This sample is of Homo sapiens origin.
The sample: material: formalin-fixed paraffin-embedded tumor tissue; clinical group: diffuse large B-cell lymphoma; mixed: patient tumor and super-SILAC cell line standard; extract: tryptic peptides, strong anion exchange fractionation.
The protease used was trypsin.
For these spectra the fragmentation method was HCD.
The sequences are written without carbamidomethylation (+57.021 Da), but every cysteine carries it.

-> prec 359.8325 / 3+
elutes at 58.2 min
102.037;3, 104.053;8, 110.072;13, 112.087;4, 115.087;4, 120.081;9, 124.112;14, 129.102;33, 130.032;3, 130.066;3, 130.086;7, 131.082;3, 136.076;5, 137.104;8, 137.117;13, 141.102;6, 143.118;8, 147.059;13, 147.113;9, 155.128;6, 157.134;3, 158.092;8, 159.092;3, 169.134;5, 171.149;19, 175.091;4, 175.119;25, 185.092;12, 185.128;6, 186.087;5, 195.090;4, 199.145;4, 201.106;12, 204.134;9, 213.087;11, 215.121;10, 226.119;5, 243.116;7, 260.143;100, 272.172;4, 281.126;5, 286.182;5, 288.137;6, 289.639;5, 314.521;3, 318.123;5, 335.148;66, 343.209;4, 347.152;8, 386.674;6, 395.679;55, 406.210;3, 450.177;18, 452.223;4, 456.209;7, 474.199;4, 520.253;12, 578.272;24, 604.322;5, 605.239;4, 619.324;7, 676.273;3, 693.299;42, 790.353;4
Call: (carb)-MLPDKDCR
Probability correct: 99%
Modified residues: carbamylation on the N-terminus
Chemical formula: C42H72N14O15S2
Intensity explained: 60%
Protein match: Cofilin-1 (CFL1, P23528)
Location: 74-81
Species: Homo sapiens
Observed mass: 1076.476 Da
Stretches of unproven order: none
Peaks accounted for: 104.053 -> immonium M | 112.087 -> immonium R-NH3 | 147.059 -> a1 | 158.092 -> y1-NH3 | 175.119 -> y1 | 185.092 -> internal PD-CO | 213.087 -> internal PD | 260.143 -> a2 | 281.126 -> y4-NH3++ | 288.137 -> b2 | 289.639 -> y4++ | 318.123 -> y2-NH3 | 335.148 -> y2 | 347.152 -> y5++ | 386.674 -> y6-H2O++ | 395.679 -> y6++ | 450.177 -> y3 | 452.223 -> y7++ | 456.209 -> internal PDKD | 578.272 -> y4 | 676.273 -> y5-NH3 | 693.299 -> y5 | 790.353 -> y6